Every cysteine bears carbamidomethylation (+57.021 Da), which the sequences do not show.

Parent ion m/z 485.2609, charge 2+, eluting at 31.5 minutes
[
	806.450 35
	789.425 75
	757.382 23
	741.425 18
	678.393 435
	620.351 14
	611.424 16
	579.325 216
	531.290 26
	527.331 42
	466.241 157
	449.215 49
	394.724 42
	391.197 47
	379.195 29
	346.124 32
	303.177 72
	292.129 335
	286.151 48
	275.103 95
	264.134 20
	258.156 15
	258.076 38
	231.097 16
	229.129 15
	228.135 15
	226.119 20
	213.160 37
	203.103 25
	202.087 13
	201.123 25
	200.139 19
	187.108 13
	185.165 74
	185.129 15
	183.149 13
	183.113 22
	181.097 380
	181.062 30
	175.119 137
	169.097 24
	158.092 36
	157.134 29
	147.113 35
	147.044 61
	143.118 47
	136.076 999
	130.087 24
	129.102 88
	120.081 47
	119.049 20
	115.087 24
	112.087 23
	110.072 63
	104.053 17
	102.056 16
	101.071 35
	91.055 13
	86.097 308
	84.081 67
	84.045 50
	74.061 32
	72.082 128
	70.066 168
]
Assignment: YQVIYGAR (very high)
Modifications: none
Theoretical neutral mass: 968.5080 Da
Mass error: -0.7 ppm
Matched intensity: 68%
From protein: DNA-directed RNA polymerase subunit beta' (rpoC, Q1D7U2)
Residues: 986-993
Precursor neutral mass: 968.507 Da
Stretches of unproven order: G6-A7
Interpreted peaks:
[
	806.450 35 <y7>
	789.425 75 <y7-17>
	757.382 23 <unknown>
	741.425 18 <unknown>
	678.393 435 <y6>
	620.351 14 <unknown>
	611.424 16 <unknown>
	579.325 216 <y5>
	531.290 26 <unknown>
	527.331 42 <unknown>
	466.241 157 <y4>
	449.215 49 <y4-17>
	394.724 42 <unknown>
	391.197 47 <b3>
	379.195 29 <unknown>
	346.124 32 <unknown>
	303.177 72 <y3>
	292.129 335 <b2>
	286.151 48 <y3-17>
	275.103 95 <b2-17>
	264.134 20 <a2>
	258.156 15 <unknown>
	258.076 38 <unknown>
	231.097 16 <unknown>
	229.129 15 <y2-17>
	228.135 15 <internal QV>
	226.119 20 <unknown>
	213.160 37 <internal VI>
	203.103 25 <unknown>
	202.087 13 <unknown>
	201.123 25 <unknown>
	200.139 19 <internal QV-28>
	187.108 13 <unknown>
	185.165 74 <internal VI-28>
	185.129 15 <unknown>
	183.149 13 <unknown>
	183.113 22 <unknown>
	181.097 380 <unknown>
	181.062 30 <unknown>
	175.119 137 <y1>
	169.097 24 <unknown>
	158.092 36 <y1-17>
	157.134 29 <unknown>
	147.113 35 <unknown>
	147.044 61 <unknown>
	143.118 47 <unknown>
	136.076 999 <imm. Y>
	130.087 24 <unknown>
	129.102 88 <unknown>
	120.081 47 <unknown>
	119.049 20 <unknown>
	115.087 24 <unknown>
	112.087 23 <imm. R-17>
	110.072 63 <unknown>
	104.053 17 <unknown>
	102.056 16 <unknown>
	101.071 35 <imm. Q>
	91.055 13 <unknown>
	86.097 308 <imm. L/I>
	84.081 67 <unknown>
	84.045 50 <imm. Q-17>
	74.061 32 <unknown>
	72.082 128 <imm. V>
	70.066 168 <unknown>
]

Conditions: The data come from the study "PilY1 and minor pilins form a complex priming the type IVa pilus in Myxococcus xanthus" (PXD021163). Organism of origin: Myxococcus xanthus DK 1622. Recorded for this sample: strain: DK1622 derivative. Digestion of the proteins employed trypsin. Mass spectrometer: Q Exactive.